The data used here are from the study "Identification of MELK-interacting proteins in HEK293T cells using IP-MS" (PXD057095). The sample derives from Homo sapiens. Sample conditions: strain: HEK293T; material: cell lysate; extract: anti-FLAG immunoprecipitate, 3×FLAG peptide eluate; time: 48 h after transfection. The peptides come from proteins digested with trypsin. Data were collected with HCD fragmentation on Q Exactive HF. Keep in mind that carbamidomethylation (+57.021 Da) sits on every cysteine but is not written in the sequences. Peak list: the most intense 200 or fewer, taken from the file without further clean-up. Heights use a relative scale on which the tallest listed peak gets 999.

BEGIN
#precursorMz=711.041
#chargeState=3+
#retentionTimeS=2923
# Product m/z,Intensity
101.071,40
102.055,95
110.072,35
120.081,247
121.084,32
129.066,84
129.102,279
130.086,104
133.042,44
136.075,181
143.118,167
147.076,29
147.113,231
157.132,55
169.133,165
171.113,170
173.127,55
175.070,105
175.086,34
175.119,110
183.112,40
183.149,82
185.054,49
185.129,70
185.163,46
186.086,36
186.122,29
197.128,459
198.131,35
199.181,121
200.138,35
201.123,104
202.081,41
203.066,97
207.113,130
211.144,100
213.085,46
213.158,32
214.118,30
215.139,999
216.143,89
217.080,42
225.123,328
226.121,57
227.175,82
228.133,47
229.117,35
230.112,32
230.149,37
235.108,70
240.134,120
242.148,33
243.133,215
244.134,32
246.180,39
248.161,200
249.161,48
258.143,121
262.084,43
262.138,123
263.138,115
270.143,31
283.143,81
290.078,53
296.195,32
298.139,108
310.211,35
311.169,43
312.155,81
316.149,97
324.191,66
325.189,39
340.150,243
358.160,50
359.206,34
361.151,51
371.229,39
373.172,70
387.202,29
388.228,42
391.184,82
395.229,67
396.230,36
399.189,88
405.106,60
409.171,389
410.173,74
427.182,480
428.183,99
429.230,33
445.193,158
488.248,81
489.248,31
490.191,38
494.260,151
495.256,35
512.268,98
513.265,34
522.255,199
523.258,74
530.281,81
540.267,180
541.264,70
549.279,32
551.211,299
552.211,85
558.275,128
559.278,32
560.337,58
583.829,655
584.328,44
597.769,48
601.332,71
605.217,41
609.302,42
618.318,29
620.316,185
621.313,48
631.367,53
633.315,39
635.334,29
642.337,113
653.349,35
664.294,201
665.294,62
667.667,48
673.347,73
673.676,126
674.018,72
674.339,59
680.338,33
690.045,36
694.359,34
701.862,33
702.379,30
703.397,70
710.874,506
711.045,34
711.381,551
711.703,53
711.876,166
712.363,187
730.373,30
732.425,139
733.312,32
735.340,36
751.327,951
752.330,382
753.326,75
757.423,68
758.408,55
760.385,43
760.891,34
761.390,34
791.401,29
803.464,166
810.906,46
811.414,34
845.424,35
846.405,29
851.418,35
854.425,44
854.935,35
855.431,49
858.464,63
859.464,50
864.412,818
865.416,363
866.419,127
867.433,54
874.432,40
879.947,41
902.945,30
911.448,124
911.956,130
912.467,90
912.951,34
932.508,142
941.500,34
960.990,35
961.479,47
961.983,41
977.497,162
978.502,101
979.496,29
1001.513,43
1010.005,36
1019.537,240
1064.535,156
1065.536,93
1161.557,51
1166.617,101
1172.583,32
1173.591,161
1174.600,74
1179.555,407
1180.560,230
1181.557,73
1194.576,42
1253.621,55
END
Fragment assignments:
Imm-E	102.055
y1	175.119
a2	183.149
b2	211.144
b3	310.211
y4	488.248
y4+i	489.248
b5-17	494.260
y5	601.332
y19^3	673.347
y19^3+i	673.676
y7	757.423
y14^2	760.385
y14^2+i	760.891
y14^2+2i	761.390
y15^2	810.906
y15^2+i	811.414
y16-18^2	845.424
y16^2	854.425
y8	858.464
y8+i	859.464
b9-18	867.433
y17-17^2	902.945
y17^2	911.448
y17^2+i	911.956
y9-64	941.500
y18^2	960.990
Shortlist:
1. IPVNSTGTDKLM[+15.9949]TGVISPER (90%)
Modifications: oxidation on M12 | Chemical formula: C90H155N25O32S | Calculated monoisotopic mass: 2130.0991 Da | Share of listed intensity explained: 8% | Protein: Maternal embryonic leucine zipper kinase (MELK, Q14680) | Species: Homo sapiens | Neutral mass: 2130.101 Da | Residues whose order the peaks leave open: G7-M12, G14-V15, S17-E19